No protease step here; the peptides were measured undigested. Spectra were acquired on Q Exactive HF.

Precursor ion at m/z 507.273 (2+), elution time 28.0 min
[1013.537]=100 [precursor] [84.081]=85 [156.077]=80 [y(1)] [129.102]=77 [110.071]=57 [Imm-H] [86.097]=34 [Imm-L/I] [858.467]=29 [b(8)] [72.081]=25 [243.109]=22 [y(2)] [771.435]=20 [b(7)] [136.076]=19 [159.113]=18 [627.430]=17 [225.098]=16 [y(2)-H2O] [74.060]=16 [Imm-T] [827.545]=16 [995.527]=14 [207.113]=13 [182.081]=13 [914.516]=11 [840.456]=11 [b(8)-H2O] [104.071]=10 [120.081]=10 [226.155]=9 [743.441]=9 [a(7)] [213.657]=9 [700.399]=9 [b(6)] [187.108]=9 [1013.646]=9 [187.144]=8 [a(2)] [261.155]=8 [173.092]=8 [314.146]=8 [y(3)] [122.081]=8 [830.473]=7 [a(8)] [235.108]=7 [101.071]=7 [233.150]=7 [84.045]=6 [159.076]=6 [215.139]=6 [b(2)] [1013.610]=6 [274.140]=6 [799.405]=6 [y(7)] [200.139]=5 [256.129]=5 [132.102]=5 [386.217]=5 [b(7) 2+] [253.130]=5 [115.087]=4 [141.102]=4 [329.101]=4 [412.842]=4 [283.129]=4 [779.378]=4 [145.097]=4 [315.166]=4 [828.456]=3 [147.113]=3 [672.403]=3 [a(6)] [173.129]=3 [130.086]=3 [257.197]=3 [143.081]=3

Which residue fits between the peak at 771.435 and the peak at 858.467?
Gap of 87.032 observed, consistent with residue mass 87.032 for serine (S).

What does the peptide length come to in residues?
A total of 9 residues.

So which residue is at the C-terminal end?
H, that is, histidine.

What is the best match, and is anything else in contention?
LTRDTIASH
Estimated probability: 95%
Other candidates: none close